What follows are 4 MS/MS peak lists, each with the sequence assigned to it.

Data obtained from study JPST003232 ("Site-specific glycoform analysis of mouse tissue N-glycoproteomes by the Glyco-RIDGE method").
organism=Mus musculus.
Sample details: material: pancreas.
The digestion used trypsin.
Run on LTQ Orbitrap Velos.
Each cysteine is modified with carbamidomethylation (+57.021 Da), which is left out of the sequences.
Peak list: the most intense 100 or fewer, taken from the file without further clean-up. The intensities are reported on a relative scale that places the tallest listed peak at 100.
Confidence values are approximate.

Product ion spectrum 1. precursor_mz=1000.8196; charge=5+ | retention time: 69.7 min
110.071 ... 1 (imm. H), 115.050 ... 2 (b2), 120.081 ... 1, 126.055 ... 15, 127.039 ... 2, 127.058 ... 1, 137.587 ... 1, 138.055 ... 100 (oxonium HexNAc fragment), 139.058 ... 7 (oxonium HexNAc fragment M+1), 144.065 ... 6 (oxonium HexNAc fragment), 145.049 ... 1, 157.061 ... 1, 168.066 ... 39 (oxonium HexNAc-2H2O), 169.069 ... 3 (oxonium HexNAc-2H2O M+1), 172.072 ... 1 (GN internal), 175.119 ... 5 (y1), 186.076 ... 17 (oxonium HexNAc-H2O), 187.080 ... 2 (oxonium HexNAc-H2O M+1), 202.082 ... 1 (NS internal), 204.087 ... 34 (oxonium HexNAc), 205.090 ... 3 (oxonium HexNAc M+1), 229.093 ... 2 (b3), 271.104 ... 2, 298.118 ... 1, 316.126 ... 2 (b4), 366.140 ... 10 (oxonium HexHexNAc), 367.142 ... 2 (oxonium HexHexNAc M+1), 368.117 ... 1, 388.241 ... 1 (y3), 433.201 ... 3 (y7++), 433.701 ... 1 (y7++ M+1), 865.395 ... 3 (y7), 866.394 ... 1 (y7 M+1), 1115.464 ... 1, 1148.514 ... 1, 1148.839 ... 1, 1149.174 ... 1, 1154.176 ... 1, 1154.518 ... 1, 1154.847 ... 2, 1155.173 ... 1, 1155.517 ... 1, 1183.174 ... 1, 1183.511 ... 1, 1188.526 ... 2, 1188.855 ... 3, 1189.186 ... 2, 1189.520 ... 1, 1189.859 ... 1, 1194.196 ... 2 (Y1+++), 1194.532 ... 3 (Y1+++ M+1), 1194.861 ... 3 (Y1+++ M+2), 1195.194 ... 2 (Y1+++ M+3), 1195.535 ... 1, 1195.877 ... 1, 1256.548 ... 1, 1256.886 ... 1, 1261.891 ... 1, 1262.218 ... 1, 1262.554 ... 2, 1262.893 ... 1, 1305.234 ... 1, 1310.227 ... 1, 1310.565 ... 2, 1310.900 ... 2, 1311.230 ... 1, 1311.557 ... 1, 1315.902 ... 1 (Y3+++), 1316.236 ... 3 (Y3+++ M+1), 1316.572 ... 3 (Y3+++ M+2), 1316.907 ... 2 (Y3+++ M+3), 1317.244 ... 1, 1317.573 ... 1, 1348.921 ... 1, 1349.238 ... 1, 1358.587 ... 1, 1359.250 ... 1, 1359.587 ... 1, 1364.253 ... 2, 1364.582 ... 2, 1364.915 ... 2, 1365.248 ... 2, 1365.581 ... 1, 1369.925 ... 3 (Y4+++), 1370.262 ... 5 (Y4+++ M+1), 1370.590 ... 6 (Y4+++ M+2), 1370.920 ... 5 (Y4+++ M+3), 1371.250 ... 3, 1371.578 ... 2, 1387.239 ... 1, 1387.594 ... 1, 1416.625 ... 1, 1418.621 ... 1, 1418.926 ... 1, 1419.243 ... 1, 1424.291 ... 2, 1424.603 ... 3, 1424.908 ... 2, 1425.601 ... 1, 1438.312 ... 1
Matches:
#1 GGNSNGALCHFPFLYNNRN[Glycan:HexNAc4Hex5]YTDCTSEGRR, probability 90%

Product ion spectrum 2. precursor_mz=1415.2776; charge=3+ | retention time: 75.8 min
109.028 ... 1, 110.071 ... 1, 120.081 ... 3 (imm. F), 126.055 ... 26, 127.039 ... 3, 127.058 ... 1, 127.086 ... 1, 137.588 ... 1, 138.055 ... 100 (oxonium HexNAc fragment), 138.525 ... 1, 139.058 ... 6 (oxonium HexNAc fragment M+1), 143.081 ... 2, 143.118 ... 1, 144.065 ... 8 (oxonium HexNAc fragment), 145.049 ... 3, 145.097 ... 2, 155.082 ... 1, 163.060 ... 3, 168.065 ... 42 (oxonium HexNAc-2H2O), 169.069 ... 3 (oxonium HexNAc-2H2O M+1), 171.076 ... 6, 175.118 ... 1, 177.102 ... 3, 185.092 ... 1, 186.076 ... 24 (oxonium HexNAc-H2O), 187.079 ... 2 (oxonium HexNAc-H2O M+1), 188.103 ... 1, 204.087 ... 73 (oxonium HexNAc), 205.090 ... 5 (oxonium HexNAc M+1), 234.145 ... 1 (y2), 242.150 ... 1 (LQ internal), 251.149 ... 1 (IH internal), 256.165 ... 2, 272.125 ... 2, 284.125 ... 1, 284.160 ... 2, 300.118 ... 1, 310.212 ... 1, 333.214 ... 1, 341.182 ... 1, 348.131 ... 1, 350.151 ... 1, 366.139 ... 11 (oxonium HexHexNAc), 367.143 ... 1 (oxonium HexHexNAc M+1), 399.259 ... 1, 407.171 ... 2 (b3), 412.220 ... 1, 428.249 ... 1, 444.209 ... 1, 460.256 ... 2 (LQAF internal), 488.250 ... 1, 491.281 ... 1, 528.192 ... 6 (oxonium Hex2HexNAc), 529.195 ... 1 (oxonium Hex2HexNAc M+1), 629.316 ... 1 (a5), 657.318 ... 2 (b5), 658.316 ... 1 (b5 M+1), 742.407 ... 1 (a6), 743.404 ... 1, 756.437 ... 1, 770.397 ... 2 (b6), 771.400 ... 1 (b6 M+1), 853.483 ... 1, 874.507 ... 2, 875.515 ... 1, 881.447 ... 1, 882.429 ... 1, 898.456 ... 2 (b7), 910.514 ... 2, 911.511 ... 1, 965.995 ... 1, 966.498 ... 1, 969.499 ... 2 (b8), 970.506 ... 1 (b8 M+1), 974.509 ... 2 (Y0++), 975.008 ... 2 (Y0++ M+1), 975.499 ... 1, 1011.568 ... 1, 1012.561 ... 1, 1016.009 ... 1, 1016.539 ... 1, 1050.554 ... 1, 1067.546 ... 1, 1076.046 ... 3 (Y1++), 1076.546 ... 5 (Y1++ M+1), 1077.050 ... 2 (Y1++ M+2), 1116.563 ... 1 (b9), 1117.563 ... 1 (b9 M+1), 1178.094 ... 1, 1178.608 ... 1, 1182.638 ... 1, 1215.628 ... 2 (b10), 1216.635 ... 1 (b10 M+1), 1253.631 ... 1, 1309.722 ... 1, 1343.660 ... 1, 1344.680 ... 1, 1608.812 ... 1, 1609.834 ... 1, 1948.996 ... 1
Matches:
#1 YWGIHLQAFVQNGTVSK carrying about 2296 Da of N-glycan of unsettled composition, probability 90%

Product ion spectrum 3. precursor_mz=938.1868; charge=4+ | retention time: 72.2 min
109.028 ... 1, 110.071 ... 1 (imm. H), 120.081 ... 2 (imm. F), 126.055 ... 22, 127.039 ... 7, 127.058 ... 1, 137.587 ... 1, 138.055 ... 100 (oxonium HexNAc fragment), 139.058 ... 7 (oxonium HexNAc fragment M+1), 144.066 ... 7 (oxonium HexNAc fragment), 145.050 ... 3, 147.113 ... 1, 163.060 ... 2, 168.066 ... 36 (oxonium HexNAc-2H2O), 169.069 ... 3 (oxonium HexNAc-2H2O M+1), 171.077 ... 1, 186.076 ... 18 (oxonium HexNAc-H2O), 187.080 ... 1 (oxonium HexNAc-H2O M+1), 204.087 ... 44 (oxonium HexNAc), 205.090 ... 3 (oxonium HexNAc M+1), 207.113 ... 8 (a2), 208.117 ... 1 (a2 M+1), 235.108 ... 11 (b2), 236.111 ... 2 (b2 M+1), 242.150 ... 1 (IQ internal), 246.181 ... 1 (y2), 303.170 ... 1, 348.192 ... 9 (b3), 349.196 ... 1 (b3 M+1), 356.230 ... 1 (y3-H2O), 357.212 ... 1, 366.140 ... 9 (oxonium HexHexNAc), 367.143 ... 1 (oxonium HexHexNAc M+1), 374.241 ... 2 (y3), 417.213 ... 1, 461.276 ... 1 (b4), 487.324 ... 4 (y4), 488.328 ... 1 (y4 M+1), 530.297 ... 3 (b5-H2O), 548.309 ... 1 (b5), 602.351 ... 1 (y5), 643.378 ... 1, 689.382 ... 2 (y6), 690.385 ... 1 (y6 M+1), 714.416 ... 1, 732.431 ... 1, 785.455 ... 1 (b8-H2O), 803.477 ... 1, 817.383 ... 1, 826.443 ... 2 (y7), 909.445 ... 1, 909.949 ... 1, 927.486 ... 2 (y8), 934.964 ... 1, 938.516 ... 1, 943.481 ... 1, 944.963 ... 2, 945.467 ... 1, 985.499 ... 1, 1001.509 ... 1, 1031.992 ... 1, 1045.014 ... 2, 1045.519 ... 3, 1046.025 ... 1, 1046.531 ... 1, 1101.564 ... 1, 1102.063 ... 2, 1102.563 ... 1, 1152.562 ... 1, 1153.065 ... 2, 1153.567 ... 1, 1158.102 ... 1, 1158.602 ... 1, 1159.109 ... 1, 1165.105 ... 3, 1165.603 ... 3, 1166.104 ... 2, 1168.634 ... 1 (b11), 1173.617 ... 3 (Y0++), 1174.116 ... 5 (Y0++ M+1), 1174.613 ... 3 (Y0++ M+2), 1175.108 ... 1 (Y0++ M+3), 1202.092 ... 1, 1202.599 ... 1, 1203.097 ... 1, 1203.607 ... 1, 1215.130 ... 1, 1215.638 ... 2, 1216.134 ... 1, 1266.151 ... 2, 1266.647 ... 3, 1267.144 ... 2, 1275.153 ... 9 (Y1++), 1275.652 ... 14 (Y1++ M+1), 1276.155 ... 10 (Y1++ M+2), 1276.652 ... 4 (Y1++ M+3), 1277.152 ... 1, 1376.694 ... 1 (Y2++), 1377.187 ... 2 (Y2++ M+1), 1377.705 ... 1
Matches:
#1 SFLLSLAALHDNHTHSDIQVK plus an N-glycan near 1404 Da; its composition is open, probability 90%

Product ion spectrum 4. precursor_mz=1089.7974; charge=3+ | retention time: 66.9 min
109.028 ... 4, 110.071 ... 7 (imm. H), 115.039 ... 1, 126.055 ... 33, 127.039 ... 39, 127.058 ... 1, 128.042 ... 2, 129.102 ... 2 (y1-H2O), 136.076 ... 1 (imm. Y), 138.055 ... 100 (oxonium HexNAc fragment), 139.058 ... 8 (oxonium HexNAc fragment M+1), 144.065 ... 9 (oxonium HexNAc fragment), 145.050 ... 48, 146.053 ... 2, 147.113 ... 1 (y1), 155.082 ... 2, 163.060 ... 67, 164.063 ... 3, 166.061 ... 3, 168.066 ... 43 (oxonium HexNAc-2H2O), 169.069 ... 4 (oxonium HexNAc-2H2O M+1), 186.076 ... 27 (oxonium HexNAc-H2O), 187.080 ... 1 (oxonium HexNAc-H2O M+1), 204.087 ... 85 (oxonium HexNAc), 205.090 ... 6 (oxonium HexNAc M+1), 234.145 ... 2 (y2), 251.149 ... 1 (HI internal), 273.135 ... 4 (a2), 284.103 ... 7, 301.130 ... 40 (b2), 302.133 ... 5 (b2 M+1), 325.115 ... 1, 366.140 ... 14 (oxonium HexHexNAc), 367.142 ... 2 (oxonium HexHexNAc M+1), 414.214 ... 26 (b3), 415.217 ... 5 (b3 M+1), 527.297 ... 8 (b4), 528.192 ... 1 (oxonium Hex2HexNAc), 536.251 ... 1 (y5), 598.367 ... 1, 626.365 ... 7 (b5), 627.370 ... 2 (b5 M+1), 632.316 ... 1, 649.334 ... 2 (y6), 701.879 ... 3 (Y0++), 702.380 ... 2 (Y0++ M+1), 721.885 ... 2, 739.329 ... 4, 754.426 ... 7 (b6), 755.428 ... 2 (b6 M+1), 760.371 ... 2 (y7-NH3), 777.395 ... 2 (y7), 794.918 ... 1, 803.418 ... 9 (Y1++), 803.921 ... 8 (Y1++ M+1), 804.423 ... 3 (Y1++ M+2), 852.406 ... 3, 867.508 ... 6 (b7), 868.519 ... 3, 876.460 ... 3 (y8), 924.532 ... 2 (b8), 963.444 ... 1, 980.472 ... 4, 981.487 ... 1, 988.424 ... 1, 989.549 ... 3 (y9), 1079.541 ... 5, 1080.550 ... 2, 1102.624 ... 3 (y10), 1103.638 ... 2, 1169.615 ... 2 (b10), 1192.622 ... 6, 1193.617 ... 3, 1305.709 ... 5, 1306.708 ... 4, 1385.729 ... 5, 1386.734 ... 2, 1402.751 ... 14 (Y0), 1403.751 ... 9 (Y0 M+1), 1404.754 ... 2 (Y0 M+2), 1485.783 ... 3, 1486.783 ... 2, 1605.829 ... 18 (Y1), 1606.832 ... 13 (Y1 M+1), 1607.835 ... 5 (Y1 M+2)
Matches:
#1 YHIIVQLGNMSK, glycosylated (about 1865 Da of glycan, composition uncertain), probability 90%